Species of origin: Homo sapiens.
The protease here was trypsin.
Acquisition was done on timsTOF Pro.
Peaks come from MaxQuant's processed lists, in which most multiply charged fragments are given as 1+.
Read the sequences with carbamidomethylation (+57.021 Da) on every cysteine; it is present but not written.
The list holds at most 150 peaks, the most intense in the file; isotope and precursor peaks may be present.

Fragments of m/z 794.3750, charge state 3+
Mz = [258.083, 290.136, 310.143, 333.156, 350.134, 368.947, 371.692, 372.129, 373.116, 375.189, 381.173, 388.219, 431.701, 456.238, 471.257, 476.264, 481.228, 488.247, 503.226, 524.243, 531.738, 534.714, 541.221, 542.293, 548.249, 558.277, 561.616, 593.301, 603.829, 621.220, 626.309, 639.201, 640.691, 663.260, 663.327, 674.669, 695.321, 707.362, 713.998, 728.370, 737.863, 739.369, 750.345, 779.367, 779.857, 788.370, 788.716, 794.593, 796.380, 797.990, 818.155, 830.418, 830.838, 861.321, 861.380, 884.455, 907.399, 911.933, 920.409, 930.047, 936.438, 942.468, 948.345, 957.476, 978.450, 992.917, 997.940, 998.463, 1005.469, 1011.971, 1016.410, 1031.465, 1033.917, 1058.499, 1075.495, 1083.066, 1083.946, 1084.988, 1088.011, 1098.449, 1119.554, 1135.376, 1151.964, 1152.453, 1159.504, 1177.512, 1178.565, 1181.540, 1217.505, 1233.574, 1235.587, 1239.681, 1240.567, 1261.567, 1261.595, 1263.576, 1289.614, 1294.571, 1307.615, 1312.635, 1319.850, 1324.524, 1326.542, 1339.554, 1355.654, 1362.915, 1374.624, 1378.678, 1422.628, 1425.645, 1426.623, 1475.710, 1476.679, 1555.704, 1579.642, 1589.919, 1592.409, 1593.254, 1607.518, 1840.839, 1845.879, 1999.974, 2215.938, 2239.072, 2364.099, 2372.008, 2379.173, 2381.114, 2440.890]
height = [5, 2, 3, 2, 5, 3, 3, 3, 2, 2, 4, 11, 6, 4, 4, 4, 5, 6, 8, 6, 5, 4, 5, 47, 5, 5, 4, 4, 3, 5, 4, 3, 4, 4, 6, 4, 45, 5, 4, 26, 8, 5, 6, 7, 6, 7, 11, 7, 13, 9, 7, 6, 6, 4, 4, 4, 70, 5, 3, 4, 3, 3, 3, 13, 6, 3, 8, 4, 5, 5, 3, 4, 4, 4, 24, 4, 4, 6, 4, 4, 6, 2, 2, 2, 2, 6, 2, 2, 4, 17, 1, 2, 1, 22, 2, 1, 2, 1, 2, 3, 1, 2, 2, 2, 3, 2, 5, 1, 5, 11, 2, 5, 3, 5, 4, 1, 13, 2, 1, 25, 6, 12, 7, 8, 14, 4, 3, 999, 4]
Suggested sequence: RDASQHPDPAWYQTWPGPGSK (confidence 90%)
Chemical formula: C107H149N31O32
Monoisotopic mass: 2380.0985 Da
Bonds covered: 8 of 20
Organism: Homo sapiens
Ions assigned: y4 = 388.219, y6 = 542.293, y7 = 728.370, y9 = 957.476, y13 2+ = 737.863, b6 = 695.321, b8 = 907.399, b10 = 1075.495, b11 = 1261.567, b15 2+ = 920.409, a11 = 1233.574, parent-H2O 3+ = 788.370, parent = 2381.114